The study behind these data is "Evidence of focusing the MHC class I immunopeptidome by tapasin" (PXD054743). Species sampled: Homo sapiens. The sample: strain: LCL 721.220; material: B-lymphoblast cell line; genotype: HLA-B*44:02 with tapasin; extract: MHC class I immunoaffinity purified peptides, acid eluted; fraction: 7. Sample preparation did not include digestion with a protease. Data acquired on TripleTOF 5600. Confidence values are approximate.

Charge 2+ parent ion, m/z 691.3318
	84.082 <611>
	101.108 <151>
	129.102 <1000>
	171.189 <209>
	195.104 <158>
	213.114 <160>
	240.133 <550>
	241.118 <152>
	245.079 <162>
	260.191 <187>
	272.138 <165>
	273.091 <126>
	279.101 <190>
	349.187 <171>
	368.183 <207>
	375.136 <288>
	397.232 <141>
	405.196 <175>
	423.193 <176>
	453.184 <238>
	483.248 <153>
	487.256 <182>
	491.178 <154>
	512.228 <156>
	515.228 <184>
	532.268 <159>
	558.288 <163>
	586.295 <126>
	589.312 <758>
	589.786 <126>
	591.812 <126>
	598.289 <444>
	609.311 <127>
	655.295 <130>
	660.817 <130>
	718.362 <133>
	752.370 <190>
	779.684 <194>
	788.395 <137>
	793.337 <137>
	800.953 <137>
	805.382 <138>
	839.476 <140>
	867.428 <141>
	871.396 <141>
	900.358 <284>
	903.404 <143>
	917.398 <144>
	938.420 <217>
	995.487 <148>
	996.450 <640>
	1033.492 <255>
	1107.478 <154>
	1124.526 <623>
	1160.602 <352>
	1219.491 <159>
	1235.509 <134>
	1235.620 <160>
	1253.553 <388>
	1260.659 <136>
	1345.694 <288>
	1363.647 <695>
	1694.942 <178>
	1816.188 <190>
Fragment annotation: {"589.312": "y4", "752.370": "y5 +Y", "996.450": "y7 +ED", "1253.553": "y9 +EQ", "793.337": "b6", "368.183": "y5-NH3++", "1107.478": "y8-NH3", "240.133": "b2-H2O", "241.118": "b2-NH3", "101.108": "a1", "84.082": "immonium K-NH3"}
Suggested sequence: KEQEDYIRDW 90%
Calculated mass: 1380.6310 Da
Precursor mass error: +13.1 ppm
Intensity explained: 26%
Bonds covered: 4 of 9